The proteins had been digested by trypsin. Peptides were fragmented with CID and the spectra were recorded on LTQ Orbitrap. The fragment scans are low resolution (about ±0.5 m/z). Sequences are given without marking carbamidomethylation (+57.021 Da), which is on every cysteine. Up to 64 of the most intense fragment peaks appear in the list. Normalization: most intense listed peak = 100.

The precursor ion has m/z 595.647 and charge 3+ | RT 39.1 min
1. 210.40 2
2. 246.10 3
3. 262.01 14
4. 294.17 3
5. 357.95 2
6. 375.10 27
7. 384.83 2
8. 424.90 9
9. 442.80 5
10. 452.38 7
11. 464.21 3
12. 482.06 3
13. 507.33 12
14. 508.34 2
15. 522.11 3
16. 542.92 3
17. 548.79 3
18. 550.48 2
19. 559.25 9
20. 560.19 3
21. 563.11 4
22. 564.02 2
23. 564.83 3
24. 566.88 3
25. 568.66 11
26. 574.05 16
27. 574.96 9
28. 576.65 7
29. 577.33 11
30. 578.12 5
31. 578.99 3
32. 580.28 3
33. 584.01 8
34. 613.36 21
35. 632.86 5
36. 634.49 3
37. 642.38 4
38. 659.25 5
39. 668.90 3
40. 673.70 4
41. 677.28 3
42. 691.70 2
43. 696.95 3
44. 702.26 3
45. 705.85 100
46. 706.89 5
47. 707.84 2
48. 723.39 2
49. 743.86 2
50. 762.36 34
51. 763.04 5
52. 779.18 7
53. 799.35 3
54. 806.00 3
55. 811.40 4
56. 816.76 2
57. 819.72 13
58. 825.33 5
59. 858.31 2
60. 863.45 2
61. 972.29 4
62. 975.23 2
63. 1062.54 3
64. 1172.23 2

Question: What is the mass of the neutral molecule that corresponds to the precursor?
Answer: Computed: 1783.919 Da. Method: (m/z − 1.00728) × 3.

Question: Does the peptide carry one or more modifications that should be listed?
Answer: Yes, record oxidation on M1 and oxidation on M13.

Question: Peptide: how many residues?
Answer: Residues: 16.

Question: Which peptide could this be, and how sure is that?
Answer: M[Oxidation]NIGQVLELHLGM[Oxidation]AAR [99%]

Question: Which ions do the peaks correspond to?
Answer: 246.10 is y2 +AR | 464.21 is y4 +M[Oxidation]A | 507.33 is y9 2+ | 613.36 is y11 2+ +VL | 677.28 is y12 2+ +Q | 705.85 is y13 2+ +G | 762.36 is y14 2+ +I | 819.72 is y15 2+ +N | 262.01 is b2 +M[Oxidation]N | 375.10 is b3 +I | 659.25 is b6 +GQV | 632.86 is b11 2+ | 806.00 is b15 2+